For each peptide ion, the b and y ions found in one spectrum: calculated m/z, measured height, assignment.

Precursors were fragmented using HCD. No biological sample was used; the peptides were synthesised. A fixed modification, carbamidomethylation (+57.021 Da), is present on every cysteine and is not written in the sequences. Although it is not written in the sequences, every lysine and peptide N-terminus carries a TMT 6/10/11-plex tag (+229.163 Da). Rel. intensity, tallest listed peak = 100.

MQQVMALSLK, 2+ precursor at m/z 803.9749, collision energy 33
361.211|45 [b1]
376.276|100 [y1]
489.269|34 [b2]
489.360|45 [y2]
576.392|49 [y3]
617.328|50 [b3]
689.476|30 [y4]
716.396|43 [b4]
760.513|33 [y5]
847.437|31 [b5]
891.553|46 [y6]
918.474|32 [b6]
990.622|20 [y7]
1031.558|27 [b7]
1231.674|6 [b9]
1246.739|18 [y9]

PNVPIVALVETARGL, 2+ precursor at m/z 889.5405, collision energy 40
327.223|2 [b1]
345.224|5 [y3]
416.262|7 [y4]
441.266|100 [b2]
517.309|25 [y5]
540.334|47 [b3]
637.387|3 [b4]
646.352|4 [y6]
745.420|5 [y7]
750.471|29 [b5]
795.482|4 [b13(2+)]
849.540|14 [b6]
858.504|6 [y8]
920.577|23 [b7]
929.541|8 [y9]
1028.610|7 [y10]
1033.661|10 [b8]
1132.729|2 [b9]
1141.694|2 [y11]
1238.747|59 [y12]
1261.772|2 [b10]
1337.815|6 [y13]
1451.858|6 [y14]

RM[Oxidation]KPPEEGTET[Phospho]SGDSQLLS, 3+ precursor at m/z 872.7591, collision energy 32
219.134|87 [y2]
332.218|13 [y3]
445.786|52 [b3(2+)]
607.360|30 [b6(2+)]
671.881|48 [b7(2+)]
719.357|83 [y7]
750.916|17 [b9(2+)]
815.437|70 [b10(2+)]
977.971|13 [b13(2+)]
1035.484|65 [b14(2+)]
1079.000|22 [b15(2+)]
1143.030|100 [b16(2+)]
1199.572|57 [b17(2+)]

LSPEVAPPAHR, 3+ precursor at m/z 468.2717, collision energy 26
175.119|6 [y1]
240.638|7 [y4(2+)]
289.164|86 [y5(2+)]
324.682|8 [y6(2+)]
343.254|3 [b1]
383.215|3 [y3]
430.286|15 [b2]
480.268|45 [y4]
577.320|100 [y5]
648.358|20 [y6]
656.382|94 [b4]
747.426|5 [y7]
755.450|42 [b5]
826.487|34 [b6]

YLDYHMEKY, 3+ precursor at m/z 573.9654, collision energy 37
393.234|8 [b1]
461.237|10 [b5(2+)]
468.744|11 [y5(2+)]
506.318|6 [b2]
526.757|1 [b6(2+)]
539.339|16 [y2]
550.276|3 [y6(2+)]
591.279|2 [b7(2+)]
621.345|100 [b3]
668.382|32 [y3]
784.408|51 [b4]
799.422|52 [y4]
921.467|4 [b5]
936.481|4 [y5]

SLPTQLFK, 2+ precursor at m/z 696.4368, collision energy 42
317.202|100 [b1]
376.276|44 [y1]
430.286|48 [b2]
523.344|36 [y2]
628.387|7 [b4]
636.428|18 [y3]
756.445|17 [b5]
764.487|9 [y4]
865.534|7 [y5]
869.529|7 [b6]
962.587|30 [y6]
1016.598|2 [b7]
1075.671|3 [y7]

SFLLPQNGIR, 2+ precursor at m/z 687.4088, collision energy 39
175.119|52 [y1]
288.203|3 [y2]
317.202|45 [b1]
342.693|1 [y6(2+)]
345.224|5 [y3]
459.267|6 [y4]
464.271|55 [b2]
529.311|2 [y9(2+)]
577.355|95 [b3]
587.326|3 [y5]
684.379|63 [y6]
690.439|100 [b4]
797.463|21 [y7]
910.547|16 [y8]
915.550|6 [b6]
1029.593|3 [b7]
1057.615|17 [y9]
1086.615|6 [b8]

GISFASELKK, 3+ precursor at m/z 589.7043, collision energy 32
287.192|20 [b1]
367.270|18 [y2(2+)]
376.276|41 [y1]
400.276|35 [b2]
423.812|100 [y3(2+)]
487.308|20 [b3]
488.334|23 [y4(2+)]
531.850|24 [y5(2+)]
567.368|26 [y6(2+)]
634.376|19 [b4]
640.903|30 [y7(2+)]
684.419|91 [y8(2+)]
696.419|55 [b9(2+)]
705.413|60 [b5]
733.534|17 [y2]
740.961|30 [y9(2+)]
792.445|13 [b6]
846.618|13 [y3]
921.488|50 [b7]
1034.572|8 [b8]
1062.692|8 [y5]
1133.729|6 [y6]

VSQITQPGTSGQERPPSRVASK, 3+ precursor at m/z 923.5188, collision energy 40
329.239|83 [b1]
376.276|24 [y1]
416.271|42 [b2]
463.308|16 [y2]
534.345|21 [y3]
535.830|33 [y8(2+)]
544.329|100 [b3]
613.880|29 [y9(2+)]
633.413|19 [y4]
657.413|54 [b4]
758.461|41 [b5]
814.458|6 [y13(2+)]
849.952|15 [b14(2+)]
886.520|58 [b6]
942.018|45 [y16(2+)]
1006.048|9 [y17(2+)]
1056.572|27 [y18(2+)]
1070.652|87 [y8]
1113.114|20 [y19(2+)]
1177.143|10 [y20(2+)]
1220.659|61 [y21(2+)]
1228.673|11 [b10]
1285.695|11 [b11]